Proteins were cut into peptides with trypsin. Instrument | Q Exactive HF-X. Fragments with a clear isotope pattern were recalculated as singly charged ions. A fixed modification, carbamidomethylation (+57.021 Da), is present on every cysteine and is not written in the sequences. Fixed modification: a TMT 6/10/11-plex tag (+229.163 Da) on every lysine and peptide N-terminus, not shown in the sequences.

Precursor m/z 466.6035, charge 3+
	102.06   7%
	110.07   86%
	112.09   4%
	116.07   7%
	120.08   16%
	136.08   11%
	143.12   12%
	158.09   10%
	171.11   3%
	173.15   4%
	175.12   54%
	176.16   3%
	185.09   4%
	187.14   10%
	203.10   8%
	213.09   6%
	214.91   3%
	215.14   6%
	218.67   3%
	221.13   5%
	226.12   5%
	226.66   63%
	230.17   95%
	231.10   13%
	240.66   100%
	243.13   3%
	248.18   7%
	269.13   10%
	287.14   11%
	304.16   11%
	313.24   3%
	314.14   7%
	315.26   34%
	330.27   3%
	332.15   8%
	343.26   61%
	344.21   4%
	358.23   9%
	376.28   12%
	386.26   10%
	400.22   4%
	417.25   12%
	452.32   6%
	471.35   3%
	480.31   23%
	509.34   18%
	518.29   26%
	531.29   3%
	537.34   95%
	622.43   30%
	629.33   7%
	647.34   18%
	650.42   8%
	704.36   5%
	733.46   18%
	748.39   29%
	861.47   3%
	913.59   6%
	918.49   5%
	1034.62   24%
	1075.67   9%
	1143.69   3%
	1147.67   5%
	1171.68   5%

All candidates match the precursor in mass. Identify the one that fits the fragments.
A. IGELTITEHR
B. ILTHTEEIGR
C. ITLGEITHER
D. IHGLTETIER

D
Ion matches (b and y): 2 for A, 3 for B, 3 for C and 13 for D.

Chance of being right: 99%
Interpreted peaks: imm. E 102.06, imm. H 110.07, imm. R-NH3 112.09, int GL-CO 143.12, y1-NH3 158.09, int GL 171.11, y1 175.12, int LT-CO 187.14, int TE-CO 203.10, int TE-H2O 213.09, int LT 215.14, whole tag 230.17, int TE 231.10, b2++ 240.66, int IE 243.13, y2-NH3 287.14, y2 304.16, int TET-H2O 314.14, a1 315.26, int TET 332.15, b1 343.26, y3-NH3 400.22, y3 417.25, a2 452.32, b2 480.31, a3 509.34, y4 518.29, b3 537.34, a4 622.43, y5-H2O 629.33, y5 647.34, b4 650.42, b5-H2O 733.46, y6 748.39, y7 861.47, y8 918.49